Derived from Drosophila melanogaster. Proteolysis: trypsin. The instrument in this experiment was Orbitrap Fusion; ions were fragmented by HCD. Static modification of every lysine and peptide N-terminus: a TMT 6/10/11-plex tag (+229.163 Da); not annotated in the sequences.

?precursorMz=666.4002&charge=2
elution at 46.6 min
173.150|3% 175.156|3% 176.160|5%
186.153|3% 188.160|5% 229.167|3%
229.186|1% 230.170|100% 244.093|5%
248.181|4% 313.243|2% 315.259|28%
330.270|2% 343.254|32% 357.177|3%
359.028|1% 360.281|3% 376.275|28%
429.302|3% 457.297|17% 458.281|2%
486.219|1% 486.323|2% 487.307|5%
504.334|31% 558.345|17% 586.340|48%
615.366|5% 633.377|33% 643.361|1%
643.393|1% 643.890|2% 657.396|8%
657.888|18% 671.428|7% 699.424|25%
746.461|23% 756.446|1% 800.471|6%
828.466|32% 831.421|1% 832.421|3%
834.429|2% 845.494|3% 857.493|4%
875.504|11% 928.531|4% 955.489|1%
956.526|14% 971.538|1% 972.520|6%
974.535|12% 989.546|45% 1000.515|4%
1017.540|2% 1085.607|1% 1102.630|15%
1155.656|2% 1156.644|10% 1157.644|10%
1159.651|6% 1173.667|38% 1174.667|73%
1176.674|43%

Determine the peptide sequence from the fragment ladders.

Precursor at m/z 666.4002 and 2+, hence neutral mass 1330.786 Da.

y ladder (C-terminus first), start = water + proton (19.018):
y1 376.275: +357.257 = K(+229.16)
y2 504.334: +128.059 = Q
y3 633.377: +129.043 = E
y4 746.461: +113.084 = L/I
y5 875.504: +129.043 = E
y6 989.546: +114.042 = N
What is left from the last y ion to MH+: 342.25 = L/I with the terminal +229.16

From a start of one proton (1.007), the b ions read from the N-terminal end:
b1 343.254: +342.247 = L/I with the terminal +229.16
b2 457.297: +114.043 = N
b3 586.340: +129.043 = E
b4 699.424: +113.084 = L/I
b5 828.466: +129.042 = E
b6 956.526: +128.060 = Q
MH+ less water exceeds the last b ion by 357.26, corresponding to K(+229.16)

The peptide assignment is INEIEQK, for which the calculated mass is 1330.786 Da. Telling L from I takes more than these masses.

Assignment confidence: 99%
Interpreted peaks: intact tag = 230.170, internal NE = 244.093, a1 = 315.259, b1 = 343.254, internal NEI = 357.177, y1 = 376.275, a2 = 429.302, b2 = 457.297, internal NEIE = 486.219, y2-H2O = 486.323, y2-NH3 = 487.307, y2 = 504.334, a3 = 558.345, b3 = 586.340, y3-H2O = 615.366, y3 = 633.377, p-H2O++ = 657.396, p-NH3++ = 657.888, a4 = 671.428, b4 = 699.424, y4 = 746.461, a5 = 800.471, b5 = 828.466, y5-H2O = 857.493, y5 = 875.504, a6 = 928.531, b6 = 956.526, y6-H2O = 971.538, y6-NH3 = 972.520, y6 = 989.546